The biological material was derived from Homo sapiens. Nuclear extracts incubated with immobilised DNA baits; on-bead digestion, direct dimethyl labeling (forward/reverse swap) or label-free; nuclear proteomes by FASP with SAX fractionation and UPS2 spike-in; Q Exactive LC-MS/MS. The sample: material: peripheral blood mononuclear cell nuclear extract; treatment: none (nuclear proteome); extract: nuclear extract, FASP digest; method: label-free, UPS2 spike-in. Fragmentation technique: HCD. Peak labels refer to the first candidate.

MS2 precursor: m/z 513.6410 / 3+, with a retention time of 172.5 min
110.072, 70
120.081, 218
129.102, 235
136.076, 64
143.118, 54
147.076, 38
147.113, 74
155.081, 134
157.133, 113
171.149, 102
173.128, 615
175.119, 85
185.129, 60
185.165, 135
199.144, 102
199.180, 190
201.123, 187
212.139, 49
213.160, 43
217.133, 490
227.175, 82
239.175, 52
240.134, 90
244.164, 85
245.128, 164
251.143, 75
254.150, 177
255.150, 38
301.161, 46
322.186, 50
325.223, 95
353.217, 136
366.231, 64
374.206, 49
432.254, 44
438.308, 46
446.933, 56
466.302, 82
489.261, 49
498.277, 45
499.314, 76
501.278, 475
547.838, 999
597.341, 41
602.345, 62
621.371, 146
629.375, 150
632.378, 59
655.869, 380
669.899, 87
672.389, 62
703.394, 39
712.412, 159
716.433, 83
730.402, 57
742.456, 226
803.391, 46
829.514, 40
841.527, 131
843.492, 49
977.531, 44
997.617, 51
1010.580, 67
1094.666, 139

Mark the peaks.
175.12 -> y1 | 501.28 -> y5 | 251.14 -> y5++ | 629.38 -> y6 | 742.46 -> y7 | 841.53 -> y8 | 997.62 -> y10 | 499.31 -> y10++ | 1094.67 -> y11 | 547.84 -> y11++ | 621.37 -> y12++ | 669.90 -> y13++ | 446.93 -> y13+++ | 201.12 -> b2 | 245.13 -> y2-NH3 | 173.13 -> a2 | 155.08 -> int(PG) | 171.15 -> int(VV-CO) | 185.17 -> int(VL-CO) | 199.14 -> int(VV) | 213.16 -> int(VL) | 240.13 -> int(PAA) | 254.15 -> int(PGV) | 353.22 -> int(PGVV) | 438.31 -> int(VLKP) | 466.30 -> int(PGVVL) | 597.34 -> int(PFPGVV) | 120.08 -> immonium F

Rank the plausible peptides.
SLPFPGVVLKPAASR
Match confidence: 99%
Other contenders: none close